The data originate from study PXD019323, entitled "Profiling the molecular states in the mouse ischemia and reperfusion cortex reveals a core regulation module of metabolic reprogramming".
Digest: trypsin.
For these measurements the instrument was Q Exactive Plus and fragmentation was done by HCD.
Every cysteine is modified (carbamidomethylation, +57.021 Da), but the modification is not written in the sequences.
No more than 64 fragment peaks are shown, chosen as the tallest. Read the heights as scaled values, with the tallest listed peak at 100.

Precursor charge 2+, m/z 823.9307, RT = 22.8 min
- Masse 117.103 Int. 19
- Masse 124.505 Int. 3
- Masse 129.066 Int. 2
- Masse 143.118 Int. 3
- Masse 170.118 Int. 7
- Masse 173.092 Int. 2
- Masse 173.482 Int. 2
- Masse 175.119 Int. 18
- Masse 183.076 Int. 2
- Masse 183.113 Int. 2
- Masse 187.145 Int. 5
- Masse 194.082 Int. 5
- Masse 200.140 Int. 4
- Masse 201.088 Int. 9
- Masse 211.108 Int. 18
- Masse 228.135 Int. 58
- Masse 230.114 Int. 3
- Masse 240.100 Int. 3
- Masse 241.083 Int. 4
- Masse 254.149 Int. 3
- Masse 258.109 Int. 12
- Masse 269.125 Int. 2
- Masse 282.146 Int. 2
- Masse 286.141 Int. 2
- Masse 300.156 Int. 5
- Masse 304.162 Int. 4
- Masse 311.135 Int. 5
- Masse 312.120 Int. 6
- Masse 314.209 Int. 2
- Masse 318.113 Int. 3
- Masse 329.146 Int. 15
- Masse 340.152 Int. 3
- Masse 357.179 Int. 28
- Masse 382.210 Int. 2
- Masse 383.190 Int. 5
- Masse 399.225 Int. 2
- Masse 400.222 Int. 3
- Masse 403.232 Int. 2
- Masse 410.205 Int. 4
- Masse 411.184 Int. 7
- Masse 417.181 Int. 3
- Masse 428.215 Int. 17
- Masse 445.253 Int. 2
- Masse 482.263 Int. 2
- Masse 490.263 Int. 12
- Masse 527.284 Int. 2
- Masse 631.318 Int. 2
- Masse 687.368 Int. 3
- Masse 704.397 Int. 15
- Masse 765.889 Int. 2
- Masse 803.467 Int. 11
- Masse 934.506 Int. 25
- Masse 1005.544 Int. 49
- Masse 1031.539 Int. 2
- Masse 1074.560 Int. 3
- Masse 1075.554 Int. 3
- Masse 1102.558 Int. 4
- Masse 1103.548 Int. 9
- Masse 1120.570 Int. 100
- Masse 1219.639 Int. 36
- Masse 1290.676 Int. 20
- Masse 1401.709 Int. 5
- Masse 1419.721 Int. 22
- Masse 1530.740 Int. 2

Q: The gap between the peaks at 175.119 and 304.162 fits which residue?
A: The two peaks differ by 129.043; this matches glutamate (E), residue mass 129.043.

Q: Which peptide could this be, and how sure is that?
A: VQEAVDAMVK(hib)SVER [0.90]

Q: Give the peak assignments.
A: int. EA-CO 173.092, y1+ 175.119, int. EA-H2O 183.076, a2+ 200.140, int. EA 201.088, b2-NH3+ 211.108, b2+ 228.135, int. QE-CO 230.114, int. QE-H2O 240.100, int. QE 258.109, int. EAV-H2O 282.146, int. AVD 286.141, int. EAV 300.156, y2+ 304.162, int. QEA-H2O 311.135, int. VK(hib) 314.209, int. DAM 318.113, int. QEA 329.146, b3-NH3+ 340.152, b3+ 357.179, a4+ 400.222, y3+ 403.232, b4-H2O+ 410.205, b4-NH3+ 411.184, int. VDAM 417.181, b4+ 428.215, int. MVK(hib) 445.253, y4+ 490.263, b5+ 527.284, y5-NH3+ 687.368, y5+ 704.397, y6+ 803.467, y7+ 934.506, y8+ 1005.544, y9-H2O+ 1102.558, y9-NH3+ 1103.548, y9+ 1120.570, y10+ 1219.639, y11+ 1290.676, y12-H2O+ 1401.709, y12+ 1419.721, y13-NH3+ 1530.740

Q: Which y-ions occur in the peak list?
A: y1, y2, y3, y4, y5, y6, y7, y8, y9, y10, y11 and y12.

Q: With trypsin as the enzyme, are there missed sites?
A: The peptide contains none.